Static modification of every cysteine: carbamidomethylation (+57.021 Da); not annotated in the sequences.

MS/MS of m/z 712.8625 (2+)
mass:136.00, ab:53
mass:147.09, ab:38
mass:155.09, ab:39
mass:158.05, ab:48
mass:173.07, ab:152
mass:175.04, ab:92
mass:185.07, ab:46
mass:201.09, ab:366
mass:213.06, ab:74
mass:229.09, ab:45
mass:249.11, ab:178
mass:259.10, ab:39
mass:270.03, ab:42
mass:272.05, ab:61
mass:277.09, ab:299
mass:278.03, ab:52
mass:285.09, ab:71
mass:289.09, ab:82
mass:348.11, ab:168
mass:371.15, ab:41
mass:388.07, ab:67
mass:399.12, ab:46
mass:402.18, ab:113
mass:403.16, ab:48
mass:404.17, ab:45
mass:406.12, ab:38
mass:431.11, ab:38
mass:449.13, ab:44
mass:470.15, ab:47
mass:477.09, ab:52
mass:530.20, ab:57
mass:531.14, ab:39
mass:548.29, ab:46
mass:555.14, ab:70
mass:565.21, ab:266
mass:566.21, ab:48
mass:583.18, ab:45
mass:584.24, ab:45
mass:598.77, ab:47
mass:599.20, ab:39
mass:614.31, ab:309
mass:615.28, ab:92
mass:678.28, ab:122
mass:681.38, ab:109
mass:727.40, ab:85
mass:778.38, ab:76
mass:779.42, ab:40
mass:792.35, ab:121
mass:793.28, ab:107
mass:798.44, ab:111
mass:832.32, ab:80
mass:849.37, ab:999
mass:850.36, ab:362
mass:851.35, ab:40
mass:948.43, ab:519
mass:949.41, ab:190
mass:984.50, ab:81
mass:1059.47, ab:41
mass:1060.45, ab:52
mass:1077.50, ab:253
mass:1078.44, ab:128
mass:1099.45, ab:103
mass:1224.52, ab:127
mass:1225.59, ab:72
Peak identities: 175.04 -> y_1 | 289.09 -> y_2 | 402.18 -> y_3 | 565.21 -> y_4 | 678.28 -> y_5 | 792.35 -> y_6 | 849.37 -> y_7 | 948.43 -> y_8 | 1077.50 -> y_9 | 1224.52 -> y_10 | 201.09 -> b_2 | 348.11 -> b_3 | 477.09 -> b_4 | 158.05 -> y_1-NH3 | 272.05 -> y_2-NH3 | 1059.47 -> y_9-H2O | 1060.45 -> y_9-NH3 | 173.07 -> a_2 | 449.13 -> a_4 | 832.32 -> y_7-NH3 or a_8 | 136.00 -> imm(Y) | 566.21 -> y_4 13C | 850.36 -> y_7 13C | 949.41 -> y_8 13C | 1078.44 -> y_9 13C | 1225.59 -> y_10 13C
First choice: AEFEVGNLYINR
Posterior probability: 99%
Other contenders: none
Calculated monoisotopic mass: 1423.7096 Da; Error: +0.6 ppm; Share of listed intensity explained: 62%; Cleavages seen: 10 of 11; Protein: L-glutamate gamma-semialdehyde dehydrogenase (Tery_3446, Q10YY5); Taxon: Trichodesmium erythraeum; Residues the ladder does not order: A1-E2

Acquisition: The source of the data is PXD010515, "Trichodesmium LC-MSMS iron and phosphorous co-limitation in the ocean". The specimen is from Trichodesmium erythraeum IMS101. Recorded for this sample: strain: IMS101. Enzyme used for proteolysis: trypsin. The spectra were recorded on Orbitrap Fusion. Low-resolution MS/MS; allow 0.5 m/z on fragment masses.